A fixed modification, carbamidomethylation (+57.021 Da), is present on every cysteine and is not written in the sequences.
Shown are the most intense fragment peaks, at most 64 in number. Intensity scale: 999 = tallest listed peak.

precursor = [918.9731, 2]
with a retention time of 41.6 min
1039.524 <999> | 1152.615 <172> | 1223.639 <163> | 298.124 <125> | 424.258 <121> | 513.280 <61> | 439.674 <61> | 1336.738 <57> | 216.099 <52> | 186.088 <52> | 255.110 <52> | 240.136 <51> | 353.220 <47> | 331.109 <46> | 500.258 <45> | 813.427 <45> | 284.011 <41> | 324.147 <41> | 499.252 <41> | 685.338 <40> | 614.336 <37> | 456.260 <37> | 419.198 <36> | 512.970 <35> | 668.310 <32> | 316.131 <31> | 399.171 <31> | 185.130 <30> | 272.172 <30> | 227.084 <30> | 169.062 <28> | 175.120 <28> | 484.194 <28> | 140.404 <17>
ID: (+42.01)-QCVALALPEAQTGPSPR [very strong, 99%]
Monoisotopic mass: 1835.9200 Da
Mass error: +6.3 ppm
Intensity explained: 66%
Cleavages seen: 11 of 16
Protein's organism: Homo sapiens
Measured neutral mass: 1835.932 Da
Stretches of unproven order: Q1-C2, V3-A4, P8-E9, A10-Q11, P14-S15
Assignments:
y1: 175.12
internal-AL: 185.13
y2: 272.17
b2: 331.11
y4: 456.26
b4-NH3: 484.19
y5: 513.28
y6: 614.34
b6-NH3: 668.31
b6: 685.34
y8: 813.43
y10: 1039.52
y11: 1152.62
y12: 1223.64
y13: 1336.74

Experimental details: The sample originates from Homo sapiens. Fragmentation technique: HCD.